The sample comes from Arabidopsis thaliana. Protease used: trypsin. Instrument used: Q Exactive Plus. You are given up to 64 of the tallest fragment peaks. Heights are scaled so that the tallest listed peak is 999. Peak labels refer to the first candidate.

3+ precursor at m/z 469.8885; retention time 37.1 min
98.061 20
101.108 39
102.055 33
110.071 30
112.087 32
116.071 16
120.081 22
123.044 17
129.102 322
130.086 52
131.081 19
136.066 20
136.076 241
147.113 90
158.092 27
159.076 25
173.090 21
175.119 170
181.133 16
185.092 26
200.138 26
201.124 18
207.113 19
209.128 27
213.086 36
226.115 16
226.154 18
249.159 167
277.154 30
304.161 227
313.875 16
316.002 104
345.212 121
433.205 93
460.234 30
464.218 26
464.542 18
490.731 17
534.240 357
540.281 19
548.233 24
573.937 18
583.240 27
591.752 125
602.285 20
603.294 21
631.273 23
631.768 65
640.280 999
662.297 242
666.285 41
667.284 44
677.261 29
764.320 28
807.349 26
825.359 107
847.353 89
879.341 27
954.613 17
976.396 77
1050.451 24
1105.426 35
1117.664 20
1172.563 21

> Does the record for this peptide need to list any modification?
No.

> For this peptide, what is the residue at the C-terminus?
Arginine, R.

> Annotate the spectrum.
{"175.119": "y1", "304.161": "y2", "433.205": "y3", "548.233": "y4", "490.731": "y7++", "534.240": "y8++", "591.752": "y9++", "640.280": "y10++", "226.154": "b2", "158.092": "y1-NH3", "1050.451": "y8-NH3", "583.240": "y9-NH3++", "631.273": "y10-H2O++", "631.768": "y10-NH3++", "209.128": "b2-NH3", "101.108": "a1", "464.218": "precursor-NH3+++", "185.092": "PD-CO internal", "213.086": "PD internal", "102.055": "imm E", "112.087": "imm R-NH3", "120.081": "imm F"}

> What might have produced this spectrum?
1. KPDSFREDEER (very high)